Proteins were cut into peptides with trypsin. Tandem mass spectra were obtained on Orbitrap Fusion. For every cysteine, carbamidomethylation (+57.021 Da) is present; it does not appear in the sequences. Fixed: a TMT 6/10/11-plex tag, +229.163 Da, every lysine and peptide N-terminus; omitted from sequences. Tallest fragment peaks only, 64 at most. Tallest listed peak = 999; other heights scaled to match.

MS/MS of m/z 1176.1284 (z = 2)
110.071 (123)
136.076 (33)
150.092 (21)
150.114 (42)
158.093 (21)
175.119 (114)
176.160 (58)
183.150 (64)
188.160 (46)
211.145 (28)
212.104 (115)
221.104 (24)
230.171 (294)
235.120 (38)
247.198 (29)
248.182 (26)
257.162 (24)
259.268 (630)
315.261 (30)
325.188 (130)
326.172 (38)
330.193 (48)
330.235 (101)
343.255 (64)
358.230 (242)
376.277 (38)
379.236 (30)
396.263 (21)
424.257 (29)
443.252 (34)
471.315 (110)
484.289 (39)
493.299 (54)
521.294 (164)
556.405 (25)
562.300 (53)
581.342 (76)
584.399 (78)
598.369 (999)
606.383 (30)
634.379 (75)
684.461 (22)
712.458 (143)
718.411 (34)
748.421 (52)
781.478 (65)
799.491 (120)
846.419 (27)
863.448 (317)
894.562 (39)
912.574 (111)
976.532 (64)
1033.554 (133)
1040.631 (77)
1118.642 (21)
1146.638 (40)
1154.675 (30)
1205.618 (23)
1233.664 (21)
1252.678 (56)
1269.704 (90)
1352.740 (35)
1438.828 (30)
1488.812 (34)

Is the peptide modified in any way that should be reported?
None to report.

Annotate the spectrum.
175.119 is y1 +R; 598.369 is y5; 1205.618 is y10; 1488.812 is y13 +LGI; 358.230 is b1 +Q; 521.294 is b2 +Y; 634.379 is b3 +L; 748.421 is b4 +N; 863.448 is b5 +D; 976.532 is b6 +L; 1033.554 is b7 +G; 1146.638 is b8 +I; 1233.664 is b9 +S; 158.093 is y1-NH3; 257.162 is y2-NH3; 484.289 is y4-NH3; 581.342 is y5-NH3; 846.419 is b5-NH3; 330.235 is a1; 493.299 is a2; 606.383 is a3; 1118.642 is a8; 212.104 is internal-PN; 325.188 is internal-PNL; 326.172 is internal-IDP; 424.257 is internal-PNLV; 136.076 is Imm-Y; 230.171 is cleaved tag

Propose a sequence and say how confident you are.
QYLNDLGISYEIDPNLVR
Probability: 0.99
Other candidates: none

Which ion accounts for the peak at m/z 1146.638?
m/z 1146.638 = b8; the first 8 residues (QYLNDLGI), charge 1+.

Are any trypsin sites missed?
None were missed.